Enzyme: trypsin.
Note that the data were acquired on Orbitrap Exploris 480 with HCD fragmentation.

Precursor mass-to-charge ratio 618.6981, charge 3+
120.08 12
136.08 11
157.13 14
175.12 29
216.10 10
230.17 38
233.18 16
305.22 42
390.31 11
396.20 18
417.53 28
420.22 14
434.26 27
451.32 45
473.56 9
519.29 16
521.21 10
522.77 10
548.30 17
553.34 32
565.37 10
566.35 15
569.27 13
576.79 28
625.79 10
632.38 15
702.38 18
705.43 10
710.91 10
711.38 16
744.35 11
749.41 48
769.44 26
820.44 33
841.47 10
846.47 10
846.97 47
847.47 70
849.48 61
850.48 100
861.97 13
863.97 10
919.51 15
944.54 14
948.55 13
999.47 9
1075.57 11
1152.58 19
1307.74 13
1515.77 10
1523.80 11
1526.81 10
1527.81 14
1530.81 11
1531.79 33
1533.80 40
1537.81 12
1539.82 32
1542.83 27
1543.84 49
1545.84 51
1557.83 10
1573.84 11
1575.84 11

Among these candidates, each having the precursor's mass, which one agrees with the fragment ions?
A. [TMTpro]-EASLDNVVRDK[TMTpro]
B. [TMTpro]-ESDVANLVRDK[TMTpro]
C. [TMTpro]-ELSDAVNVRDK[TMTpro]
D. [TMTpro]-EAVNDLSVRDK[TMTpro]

[TMTpro]-ELSDAVNVRDK[TMTpro], listed as C.

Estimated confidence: 98%
Annotation: 305.22: tag ion; 434.26: b1; 451.32: y1; 553.34: y7 2+; 566.35: y2; 702.38: b10 2+; 705.43: y3-NH3; 710.91: y10 2+; 749.41: b4; 820.44: b5; 919.51: b6; 1307.74: y9